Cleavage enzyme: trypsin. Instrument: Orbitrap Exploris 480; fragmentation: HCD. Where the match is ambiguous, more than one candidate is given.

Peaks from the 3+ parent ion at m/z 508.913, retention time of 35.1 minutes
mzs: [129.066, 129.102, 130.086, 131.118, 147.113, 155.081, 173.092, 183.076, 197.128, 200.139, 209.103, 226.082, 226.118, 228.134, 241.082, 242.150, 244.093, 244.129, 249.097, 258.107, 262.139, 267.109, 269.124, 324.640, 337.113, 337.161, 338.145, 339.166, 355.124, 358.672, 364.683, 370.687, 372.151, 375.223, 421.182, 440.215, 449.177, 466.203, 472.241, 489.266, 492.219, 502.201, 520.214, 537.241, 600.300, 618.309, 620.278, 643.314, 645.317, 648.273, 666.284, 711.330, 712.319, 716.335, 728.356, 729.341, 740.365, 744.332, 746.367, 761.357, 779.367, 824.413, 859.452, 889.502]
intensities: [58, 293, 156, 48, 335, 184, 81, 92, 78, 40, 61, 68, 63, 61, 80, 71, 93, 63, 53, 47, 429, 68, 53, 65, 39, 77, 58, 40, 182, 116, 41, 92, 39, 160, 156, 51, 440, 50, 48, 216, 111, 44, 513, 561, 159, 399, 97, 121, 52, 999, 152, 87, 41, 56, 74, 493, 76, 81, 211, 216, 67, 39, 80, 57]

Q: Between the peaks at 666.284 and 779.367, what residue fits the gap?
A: Measured gap 113.083 versus residue mass 113.084: a match to leucine or isoleucine (L/I).

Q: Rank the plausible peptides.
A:
- EAEHAQLQENLDK 99%

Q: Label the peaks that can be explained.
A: 129.10 [y1-H2O], 130.09 [y1-NH3], 147.11 [y1], 173.09 [a2], 183.08 [b2-H2O], 200.14 [NL-CO internal], 209.10 [HA internal], 226.08 [EN-H2O internal], 228.13 [NL internal], 242.15 [QL internal], 244.09 [EN internal], 244.13 [y2-H2O], 249.10 [EH-H2O internal], 258.11 [QE internal], 262.14 [y2], 267.11 [EH internal], 324.64 [b6-H2O++], 337.16 [HAQ internal], 338.15 [AEH internal], 364.68 [y6-H2O++], 372.15 [QEN internal], 375.22 [y3], 449.18 [b4-H2O], 466.20 [EHAQ internal], 472.24 [y4-NH3], 489.27 [y4], 520.21 [b5-H2O], 600.30 [y5-H2O], 618.31 [y5], 648.27 [b6-H2O], 666.28 [b6], 728.36 [y6-H2O], 729.34 [y6-NH3], 746.37 [y6], 761.36 [b7-H2O], 779.37 [b7], 859.45 [y7]

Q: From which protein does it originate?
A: Kinesin motor domain-containing protein (Mp_1g03990, A0AAF6ALA3), residues 583 to 595 (other genes whose proteins hold it: 1).